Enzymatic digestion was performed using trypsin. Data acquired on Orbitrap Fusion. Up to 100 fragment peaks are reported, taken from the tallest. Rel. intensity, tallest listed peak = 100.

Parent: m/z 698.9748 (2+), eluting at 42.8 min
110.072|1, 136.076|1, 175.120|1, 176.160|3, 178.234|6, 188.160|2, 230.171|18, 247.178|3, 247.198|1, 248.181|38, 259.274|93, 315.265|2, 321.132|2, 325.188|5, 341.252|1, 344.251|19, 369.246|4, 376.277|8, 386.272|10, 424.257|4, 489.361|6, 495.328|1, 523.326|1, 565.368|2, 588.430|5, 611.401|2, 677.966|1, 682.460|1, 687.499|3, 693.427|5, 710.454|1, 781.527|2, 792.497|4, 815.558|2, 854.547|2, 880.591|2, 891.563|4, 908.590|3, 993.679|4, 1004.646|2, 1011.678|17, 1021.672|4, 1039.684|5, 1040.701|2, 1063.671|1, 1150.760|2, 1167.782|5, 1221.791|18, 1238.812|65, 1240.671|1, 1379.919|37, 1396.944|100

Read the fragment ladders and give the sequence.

A precursor at m/z 698.9748 with charge 2+ means a neutral mass of 1395.935 Da.

The y-ion series, read from the C-terminus, with a start of 19.018 (water plus a proton):
y1 376.277: +357.259 = K(+229.16)
y2 489.361: +113.084 = L/I
y3 588.430: +99.069 = V
y4 687.499: +99.069 = V
y5 815.558: +128.059 = Q
y7 1011.678: +196.120 = a mass that would fit P + V
Subtracting the last y ion from MH+: 385.26 = R with the terminal +229.16

Stepping through the b ions from the N-terminus, beginning from a proton (1.007):
b1 386.272: +385.265 = R with the terminal +229.16
b ion 710.454: +324.182 = a gap of unknown composition
b ion 908.590: +198.136 = possibly V + V
b ion 1021.672: +113.082 = L/I
How far from the last b ion to MH+ minus water? 357.26 = K(+229.16)

These singly charged ions give only part of the sequence: [TMT6plex]-R[gap 196.120]QVVLK[TMT6plex]. L is written for L/I.

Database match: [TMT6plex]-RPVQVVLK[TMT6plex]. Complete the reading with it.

The gap of 196.120 is PV, calculated 196.121.
The peptide's calculated mass is 1395.933 Da.

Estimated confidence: 0.99
Assigned peaks: 230.171 intact tag, 344.251 y4^2, 376.277 y1, 386.272 b1, 489.361 y2, 565.368 b3-17, 588.430 y3, 682.460 a4, 687.499 y4, 693.427 b4-17, 710.454 b4, 792.497 b5-17, 815.558 y5, 880.591 a6, 891.563 b6-17, 908.590 b6, 993.679 a7, 1004.646 b7-17, 1011.678 y7, 1021.672 b7, 1396.944 precursor